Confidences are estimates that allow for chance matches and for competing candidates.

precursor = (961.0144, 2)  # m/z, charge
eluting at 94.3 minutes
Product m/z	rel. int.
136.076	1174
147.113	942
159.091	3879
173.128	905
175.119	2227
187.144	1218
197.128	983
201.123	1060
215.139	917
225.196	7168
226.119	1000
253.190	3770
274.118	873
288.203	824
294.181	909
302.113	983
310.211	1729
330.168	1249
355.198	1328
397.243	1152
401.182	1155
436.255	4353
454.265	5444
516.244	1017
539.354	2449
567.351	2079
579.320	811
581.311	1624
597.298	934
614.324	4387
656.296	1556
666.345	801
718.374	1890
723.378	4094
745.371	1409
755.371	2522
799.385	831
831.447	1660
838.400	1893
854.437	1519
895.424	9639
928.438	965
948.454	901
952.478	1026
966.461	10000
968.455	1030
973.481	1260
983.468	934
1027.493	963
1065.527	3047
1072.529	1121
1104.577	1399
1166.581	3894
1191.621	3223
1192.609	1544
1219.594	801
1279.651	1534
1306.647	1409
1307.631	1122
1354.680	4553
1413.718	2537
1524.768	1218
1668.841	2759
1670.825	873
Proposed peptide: (+26)-ILGSGIYSSSVLHGMVFK
ID confidence: high, 90%
Other candidates: none
Precursor error: -1.9 ppm | Bonds covered: 12 of 17 | Observed mass: 1920.014 Da
Fragment ions: a2 225.196, b5 454.265, y12 1354.680, b5-H2O 436.255, b2 253.190, y11 1191.621, y16 1668.841, a6 539.354, b6 567.351, y6 718.374, b3 310.211, y7 831.447, y5 581.311, y10 1104.577, b10-H2O 973.481, y14 1524.768, imm Y 136.076, b4 397.243, y1 147.113, y2 294.181

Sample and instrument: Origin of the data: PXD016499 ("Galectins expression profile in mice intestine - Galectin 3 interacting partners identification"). Derived from Mus musculus. The sample: strain: C57BL/6; material: jejunum enterocytes. The digestion used trypsin. MS/MS fragmentation: HCD.